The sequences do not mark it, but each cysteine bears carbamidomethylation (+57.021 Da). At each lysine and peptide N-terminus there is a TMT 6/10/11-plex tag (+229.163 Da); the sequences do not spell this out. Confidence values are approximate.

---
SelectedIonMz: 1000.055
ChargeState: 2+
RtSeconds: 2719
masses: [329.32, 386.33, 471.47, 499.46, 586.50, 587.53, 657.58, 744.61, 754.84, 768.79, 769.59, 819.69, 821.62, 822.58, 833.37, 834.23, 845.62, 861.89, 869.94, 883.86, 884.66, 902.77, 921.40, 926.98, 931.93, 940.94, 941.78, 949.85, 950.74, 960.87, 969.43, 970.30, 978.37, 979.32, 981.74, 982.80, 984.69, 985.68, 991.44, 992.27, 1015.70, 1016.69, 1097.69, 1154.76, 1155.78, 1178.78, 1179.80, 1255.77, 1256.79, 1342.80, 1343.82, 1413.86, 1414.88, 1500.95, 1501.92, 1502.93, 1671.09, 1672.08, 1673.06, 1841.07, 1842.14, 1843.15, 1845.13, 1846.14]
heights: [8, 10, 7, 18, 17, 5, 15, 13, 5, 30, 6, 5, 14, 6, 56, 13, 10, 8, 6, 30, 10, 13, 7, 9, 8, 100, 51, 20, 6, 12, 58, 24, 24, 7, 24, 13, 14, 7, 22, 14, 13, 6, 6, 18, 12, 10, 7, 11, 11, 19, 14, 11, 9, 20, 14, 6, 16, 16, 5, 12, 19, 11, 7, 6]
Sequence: VGLSASTGLYKETNT
Reliability: 0.99
PTMs: only the fixed ones; Chemical formula: C82[13C]8H149N19[15N]2O29; Calculated monoisotopic mass: 1998.1039 Da; Matched intensity: 60%; Cleavages seen: 14 of 14; Neutral mass: 1998.095 Da; Specificity: one end was not made by the enzyme; Residues whose order the peaks leave open: none
Peak labels: 821.62 y5; 984.69 y6 +Y; 1097.69 y7 +L; 1154.76 y8 +G; 1255.77 y9 +T; 1342.80 y10 +S; 1413.86 y11 +A; 1500.95 y12 +S; 1671.09 y14 +GL; 329.32 b1 +V; 386.33 b2 +G; 499.46 b3 +L; 586.50 b4 +S; 657.58 b5 +A; 744.61 b6 +S; 845.62 b7 +T; 902.77 b8 +G; 1015.70 b9 +L; 1178.78 b10 +Y; 768.79 b11++ +K; 833.37 b12++ +E; 883.86 b13++ +T; 940.94 b14++ +N; 471.47 a3; 991.44 parent-H2O++; 587.53 b4 M+1; 822.58 y5 M+1; 985.68 y6 M+1; 1016.69 b9 M+1; 1155.78 y8 M+1; 1179.80 b10 M+1; 1256.79 y9 M+1; 1343.82 y10 M+1; 1414.88 y11 M+1; 1501.92 y12 M+1; 1672.08 y14 M+1

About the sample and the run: Protein digestion was performed with trypsin. Peptides were fragmented with CID and the spectra were recorded on Orbitrap Fusion Lumos. Fragment m/z values are accurate only to about 0.5.